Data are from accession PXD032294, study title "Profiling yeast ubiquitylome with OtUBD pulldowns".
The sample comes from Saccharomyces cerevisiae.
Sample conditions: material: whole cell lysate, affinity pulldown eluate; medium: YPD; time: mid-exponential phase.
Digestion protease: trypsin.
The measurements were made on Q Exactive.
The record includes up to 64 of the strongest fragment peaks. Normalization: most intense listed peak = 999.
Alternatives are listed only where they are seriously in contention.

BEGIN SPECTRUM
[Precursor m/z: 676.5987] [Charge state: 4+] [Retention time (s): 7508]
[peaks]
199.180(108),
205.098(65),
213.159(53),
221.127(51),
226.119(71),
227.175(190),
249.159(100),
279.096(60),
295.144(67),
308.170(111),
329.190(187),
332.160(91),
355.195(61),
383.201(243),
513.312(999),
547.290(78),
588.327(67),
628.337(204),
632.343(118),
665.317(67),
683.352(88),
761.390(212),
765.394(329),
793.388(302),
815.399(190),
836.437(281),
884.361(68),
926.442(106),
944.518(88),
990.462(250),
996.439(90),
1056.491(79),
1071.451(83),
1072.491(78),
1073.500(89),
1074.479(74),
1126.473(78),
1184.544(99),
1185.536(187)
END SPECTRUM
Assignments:
m/z 513.312: y4
m/z 628.337: y5
m/z 765.394: y6
m/z 383.201: y6^2
m/z 836.437: y7
m/z 547.290: y10^2
m/z 632.343: b5
m/z 761.390: b6
m/z 990.462: b8
m/z 308.170: b5-NH3^2
m/z 332.160: internal-MLS
Top hit: RFNLTENDKFTMLSGIAHDPIQR
Match confidence: probable, 90%
Elemental formula: C118H187N35O36S
Share of listed intensity explained: 51%
Cleavages seen: 8 of 22
From protein: L-2-aminoadipate reductase (LYS2, P07702)
Protein positions: 448-470
Observed mass: 2702.366 Da
Residues whose order the peaks leave open: R1-T5, N7-D8, K9-L13, S14-I16, P20-R23